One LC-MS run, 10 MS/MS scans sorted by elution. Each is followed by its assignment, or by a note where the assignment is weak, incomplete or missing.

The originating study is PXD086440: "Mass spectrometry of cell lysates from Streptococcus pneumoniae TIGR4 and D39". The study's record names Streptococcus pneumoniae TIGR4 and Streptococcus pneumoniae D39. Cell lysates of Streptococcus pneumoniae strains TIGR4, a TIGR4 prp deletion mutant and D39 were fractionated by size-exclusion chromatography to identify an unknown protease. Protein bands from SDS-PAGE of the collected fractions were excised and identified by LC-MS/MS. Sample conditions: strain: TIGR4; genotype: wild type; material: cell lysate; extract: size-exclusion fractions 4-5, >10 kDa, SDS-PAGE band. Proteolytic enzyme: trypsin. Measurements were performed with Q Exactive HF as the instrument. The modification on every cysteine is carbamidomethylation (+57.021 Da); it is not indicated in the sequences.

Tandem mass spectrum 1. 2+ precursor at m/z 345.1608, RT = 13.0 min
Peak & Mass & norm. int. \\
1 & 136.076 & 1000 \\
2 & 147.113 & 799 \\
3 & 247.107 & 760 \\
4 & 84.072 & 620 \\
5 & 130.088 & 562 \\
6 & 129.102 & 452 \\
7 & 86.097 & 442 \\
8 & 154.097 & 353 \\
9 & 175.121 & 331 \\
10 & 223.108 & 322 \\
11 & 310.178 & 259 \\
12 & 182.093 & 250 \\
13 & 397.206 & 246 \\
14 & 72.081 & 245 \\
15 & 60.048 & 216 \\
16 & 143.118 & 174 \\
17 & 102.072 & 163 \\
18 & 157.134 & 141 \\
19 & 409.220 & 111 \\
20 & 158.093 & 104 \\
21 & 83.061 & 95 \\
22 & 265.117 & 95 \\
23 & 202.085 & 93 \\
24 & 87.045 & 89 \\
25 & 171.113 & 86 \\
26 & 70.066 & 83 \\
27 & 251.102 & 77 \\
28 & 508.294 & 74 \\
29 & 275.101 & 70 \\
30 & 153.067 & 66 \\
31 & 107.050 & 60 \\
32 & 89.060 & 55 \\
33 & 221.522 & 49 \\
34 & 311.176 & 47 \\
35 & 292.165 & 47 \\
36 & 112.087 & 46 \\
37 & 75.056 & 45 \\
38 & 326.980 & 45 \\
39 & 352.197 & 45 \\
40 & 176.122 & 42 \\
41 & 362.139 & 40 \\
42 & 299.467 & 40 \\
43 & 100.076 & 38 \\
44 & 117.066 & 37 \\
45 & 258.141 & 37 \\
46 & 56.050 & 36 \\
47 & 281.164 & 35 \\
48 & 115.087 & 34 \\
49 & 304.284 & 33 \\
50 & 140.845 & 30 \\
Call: no confident match

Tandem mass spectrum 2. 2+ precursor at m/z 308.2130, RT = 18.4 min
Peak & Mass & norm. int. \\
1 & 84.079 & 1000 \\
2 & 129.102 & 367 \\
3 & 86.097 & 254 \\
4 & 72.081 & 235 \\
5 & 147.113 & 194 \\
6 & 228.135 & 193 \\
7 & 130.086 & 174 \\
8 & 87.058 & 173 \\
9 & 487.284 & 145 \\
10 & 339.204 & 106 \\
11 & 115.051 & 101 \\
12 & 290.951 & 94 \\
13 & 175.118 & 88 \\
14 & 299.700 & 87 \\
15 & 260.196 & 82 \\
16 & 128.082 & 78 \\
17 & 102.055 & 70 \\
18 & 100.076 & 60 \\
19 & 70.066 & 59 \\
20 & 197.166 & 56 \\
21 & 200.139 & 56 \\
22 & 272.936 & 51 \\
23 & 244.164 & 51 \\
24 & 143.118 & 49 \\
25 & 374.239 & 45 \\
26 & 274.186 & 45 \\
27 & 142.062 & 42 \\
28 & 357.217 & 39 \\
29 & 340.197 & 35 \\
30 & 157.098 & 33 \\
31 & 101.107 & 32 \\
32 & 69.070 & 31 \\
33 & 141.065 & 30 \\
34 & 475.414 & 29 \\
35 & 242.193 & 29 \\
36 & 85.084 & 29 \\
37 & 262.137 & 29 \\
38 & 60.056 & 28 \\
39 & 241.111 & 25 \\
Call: no confident match

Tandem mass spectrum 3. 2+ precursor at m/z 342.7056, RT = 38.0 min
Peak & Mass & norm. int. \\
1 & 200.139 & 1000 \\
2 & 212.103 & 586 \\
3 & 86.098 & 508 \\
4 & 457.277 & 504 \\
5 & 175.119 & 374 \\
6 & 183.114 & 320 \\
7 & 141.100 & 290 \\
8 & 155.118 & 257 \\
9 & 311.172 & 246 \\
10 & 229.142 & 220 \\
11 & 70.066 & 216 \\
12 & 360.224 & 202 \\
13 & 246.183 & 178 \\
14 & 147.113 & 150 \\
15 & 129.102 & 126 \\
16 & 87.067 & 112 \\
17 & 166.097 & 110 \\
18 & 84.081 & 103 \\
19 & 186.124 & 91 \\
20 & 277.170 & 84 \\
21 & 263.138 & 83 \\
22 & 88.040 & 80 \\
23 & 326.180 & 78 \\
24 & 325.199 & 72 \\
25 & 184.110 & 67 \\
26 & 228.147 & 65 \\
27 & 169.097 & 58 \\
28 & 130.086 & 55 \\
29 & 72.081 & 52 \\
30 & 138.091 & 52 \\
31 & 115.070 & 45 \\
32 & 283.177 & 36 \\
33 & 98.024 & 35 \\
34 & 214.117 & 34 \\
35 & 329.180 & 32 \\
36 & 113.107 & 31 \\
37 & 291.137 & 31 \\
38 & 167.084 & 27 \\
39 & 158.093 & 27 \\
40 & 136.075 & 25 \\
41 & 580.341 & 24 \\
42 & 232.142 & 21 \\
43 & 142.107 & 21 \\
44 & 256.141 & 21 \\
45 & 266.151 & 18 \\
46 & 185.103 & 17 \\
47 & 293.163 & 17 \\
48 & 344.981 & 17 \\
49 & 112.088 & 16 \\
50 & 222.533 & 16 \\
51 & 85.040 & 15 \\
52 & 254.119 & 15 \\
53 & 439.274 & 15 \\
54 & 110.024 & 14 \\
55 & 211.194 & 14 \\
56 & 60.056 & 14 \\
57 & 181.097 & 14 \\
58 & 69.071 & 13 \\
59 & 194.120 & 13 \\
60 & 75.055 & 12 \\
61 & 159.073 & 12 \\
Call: none found

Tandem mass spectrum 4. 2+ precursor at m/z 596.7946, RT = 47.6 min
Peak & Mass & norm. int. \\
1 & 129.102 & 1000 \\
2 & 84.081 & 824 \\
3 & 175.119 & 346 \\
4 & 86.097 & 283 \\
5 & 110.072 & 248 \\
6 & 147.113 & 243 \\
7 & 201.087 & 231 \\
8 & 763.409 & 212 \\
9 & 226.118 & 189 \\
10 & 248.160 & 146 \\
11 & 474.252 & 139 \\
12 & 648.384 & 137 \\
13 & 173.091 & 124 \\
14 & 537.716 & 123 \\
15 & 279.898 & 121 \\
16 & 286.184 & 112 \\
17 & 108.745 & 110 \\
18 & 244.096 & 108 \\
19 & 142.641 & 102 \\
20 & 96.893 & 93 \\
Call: none found

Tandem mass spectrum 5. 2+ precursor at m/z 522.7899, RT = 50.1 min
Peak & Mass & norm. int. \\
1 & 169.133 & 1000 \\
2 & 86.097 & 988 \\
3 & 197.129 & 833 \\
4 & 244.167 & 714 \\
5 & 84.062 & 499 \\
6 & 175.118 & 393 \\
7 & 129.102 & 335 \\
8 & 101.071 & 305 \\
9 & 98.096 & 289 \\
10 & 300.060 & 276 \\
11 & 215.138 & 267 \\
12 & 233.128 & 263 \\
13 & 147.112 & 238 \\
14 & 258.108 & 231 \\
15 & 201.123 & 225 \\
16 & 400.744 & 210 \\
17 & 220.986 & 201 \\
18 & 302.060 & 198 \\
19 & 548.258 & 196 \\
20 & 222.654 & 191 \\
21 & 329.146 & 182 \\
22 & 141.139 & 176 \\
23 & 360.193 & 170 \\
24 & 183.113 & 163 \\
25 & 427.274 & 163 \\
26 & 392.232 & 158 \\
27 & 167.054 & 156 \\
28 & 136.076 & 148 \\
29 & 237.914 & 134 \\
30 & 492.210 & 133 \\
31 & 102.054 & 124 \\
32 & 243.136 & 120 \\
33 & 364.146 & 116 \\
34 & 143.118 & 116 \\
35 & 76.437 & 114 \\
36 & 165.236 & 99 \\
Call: unknown

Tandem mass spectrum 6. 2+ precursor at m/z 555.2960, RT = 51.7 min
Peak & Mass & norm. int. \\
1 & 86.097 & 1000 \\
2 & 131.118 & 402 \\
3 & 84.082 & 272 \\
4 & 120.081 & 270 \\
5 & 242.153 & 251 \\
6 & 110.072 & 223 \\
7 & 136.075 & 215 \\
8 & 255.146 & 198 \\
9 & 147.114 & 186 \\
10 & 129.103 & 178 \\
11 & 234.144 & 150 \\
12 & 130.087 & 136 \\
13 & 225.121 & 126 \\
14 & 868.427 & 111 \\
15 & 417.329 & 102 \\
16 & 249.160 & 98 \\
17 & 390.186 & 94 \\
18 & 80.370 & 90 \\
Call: LQASFETVSK
Probability correct: 0.70
Next best: other, probability 0.30
Annotated peaks:
147.114 y1 +K
234.144 y2 +S
868.427 y8
242.153 b2 +LQ
129.103 y1-H2O
130.087 y1-NH3
225.121 b2-NH3
84.082 immonium K-NH3
86.097 immonium L/I
120.081 immonium F

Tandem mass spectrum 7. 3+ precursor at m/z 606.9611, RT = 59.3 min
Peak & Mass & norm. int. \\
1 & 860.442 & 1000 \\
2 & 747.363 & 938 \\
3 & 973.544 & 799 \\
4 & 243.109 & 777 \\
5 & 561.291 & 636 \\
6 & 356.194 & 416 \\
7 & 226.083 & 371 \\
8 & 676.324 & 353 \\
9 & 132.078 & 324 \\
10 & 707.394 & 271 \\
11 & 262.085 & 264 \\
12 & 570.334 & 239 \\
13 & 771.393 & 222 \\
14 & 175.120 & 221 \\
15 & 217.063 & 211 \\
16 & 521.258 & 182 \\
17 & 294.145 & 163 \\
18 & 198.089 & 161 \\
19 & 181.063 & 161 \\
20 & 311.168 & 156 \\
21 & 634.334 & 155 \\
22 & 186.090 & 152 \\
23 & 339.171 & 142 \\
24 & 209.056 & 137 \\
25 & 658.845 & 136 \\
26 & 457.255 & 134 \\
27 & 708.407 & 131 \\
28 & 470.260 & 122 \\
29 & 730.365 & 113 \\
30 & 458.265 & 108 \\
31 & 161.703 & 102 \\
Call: unassigned

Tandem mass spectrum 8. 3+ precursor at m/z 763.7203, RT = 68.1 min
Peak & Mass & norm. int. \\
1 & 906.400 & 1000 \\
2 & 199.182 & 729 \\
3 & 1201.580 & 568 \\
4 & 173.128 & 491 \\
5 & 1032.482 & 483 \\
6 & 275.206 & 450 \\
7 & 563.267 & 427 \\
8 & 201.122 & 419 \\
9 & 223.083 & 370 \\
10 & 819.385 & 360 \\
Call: IDNLEKVDTELLSQQAEESK
Probability correct: 0.60
Next best: other, probability 0.40
Annotated peaks:
563.267 y5
819.385 y7 +QQ
906.400 y8 +S
201.122 a2

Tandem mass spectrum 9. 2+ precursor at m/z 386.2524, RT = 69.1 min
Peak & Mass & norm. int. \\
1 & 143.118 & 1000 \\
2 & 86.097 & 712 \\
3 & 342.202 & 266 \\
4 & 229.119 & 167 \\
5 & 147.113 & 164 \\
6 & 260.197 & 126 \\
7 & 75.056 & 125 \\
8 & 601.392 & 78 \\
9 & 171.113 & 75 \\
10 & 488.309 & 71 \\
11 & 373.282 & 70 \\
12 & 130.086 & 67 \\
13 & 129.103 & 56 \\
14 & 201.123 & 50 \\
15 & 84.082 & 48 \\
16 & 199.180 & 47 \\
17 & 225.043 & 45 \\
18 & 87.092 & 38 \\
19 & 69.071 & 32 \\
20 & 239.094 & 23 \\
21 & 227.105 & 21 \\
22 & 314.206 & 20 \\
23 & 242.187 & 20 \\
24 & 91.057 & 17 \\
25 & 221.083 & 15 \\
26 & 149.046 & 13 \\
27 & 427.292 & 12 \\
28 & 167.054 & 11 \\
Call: GIIDLIK
Probability correct: 0.90
Formula: C36H66N8O10
Matched intensity: 88%
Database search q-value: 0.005
Residues whose order the peaks leave open: G1-I2
Annotated peaks:
147.113 y1 +K
260.197 y2 +I
373.282 y3 +L
488.309 y4 +D
601.392 y5 +I
171.113 b2 +GI
129.103 y1-H2O
130.086 y1-NH3
242.187 y2-H2O
143.118 a2
201.123 internal ID-CO
229.119 internal ID
342.202 internal IID
84.082 immonium K-NH3
86.097 immonium L/I

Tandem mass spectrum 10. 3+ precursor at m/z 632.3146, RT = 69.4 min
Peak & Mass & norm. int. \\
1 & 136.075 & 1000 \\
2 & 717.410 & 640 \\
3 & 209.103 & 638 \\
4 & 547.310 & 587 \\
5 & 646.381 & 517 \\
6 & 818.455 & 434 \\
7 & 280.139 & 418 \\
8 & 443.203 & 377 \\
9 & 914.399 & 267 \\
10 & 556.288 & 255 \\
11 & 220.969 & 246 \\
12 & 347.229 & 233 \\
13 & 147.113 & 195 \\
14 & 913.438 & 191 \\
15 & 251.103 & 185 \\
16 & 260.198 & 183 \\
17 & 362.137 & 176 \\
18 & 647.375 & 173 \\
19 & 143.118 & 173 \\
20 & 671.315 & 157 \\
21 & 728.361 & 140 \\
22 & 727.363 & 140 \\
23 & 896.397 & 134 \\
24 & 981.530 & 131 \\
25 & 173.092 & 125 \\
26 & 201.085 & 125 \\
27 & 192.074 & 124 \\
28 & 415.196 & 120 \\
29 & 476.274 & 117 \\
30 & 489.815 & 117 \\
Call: not identified
Some peaks fit a peptide that may have been co-isolated: AHAYLNGADYTAVAESLK, charge 3, m/z 631.98; its peaks: y1 147.113, b2 209.103, y2 260.198, b3 280.139, y3 347.229, b4 443.203, y4 476.274, y5 547.310, b5 556.288, y6 646.381, y7 717.410, y9 981.530